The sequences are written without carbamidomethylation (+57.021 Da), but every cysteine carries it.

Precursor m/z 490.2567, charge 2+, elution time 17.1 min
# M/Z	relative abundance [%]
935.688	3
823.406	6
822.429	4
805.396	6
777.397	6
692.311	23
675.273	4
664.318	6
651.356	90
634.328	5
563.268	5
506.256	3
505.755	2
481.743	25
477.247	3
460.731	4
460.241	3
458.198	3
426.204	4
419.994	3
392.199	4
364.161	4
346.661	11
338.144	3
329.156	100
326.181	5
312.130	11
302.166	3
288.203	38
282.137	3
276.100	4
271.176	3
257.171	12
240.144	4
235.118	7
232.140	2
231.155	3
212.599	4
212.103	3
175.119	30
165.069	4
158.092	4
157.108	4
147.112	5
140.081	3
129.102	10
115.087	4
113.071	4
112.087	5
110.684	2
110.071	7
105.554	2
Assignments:
- 175.12: y1
- 288.20: y2
- 651.36: y5
- 326.18: y5++
- 823.41: y7
- 329.16: b3
- 563.27: b5
- 282.14: b5++
- 692.31: b6
- 346.66: b6++
- 805.40: b7
- 157.11: y1-H2O
- 158.09: y1-NH3
- 271.18: y2-NH3
- 634.33: y5-NH3
- 312.13: b3-NH3
- 338.14: b6-NH3++
- 664.32: a6
- 777.40: a7
- 481.74: p-NH3++
- 235.12: int PH
- 364.16: int PHE
- 477.25: int PHEL
- 110.07: Imm-H
- 112.09: Imm-R-NH3
Top candidate: RGDPHELR - secure, 99%
Modifications: none
Chemical formula: C40H66N16O13
Calculated monoisotopic mass: 978.4995 Da
Explained intensity: 80%
Backbone bonds with an ion: 5 of 7
Protein: Electrogenic aspartate/glutamate antiporter SLC25A12, mitochondrial (Slc25a12, Q8BH59)
Taxon: Mus musculus
Order not fixed by the main ion series: G2-D3, P4-H5

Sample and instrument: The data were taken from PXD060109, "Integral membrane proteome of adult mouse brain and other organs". Taxonomy: Mus musculus. Protease used: trypsin.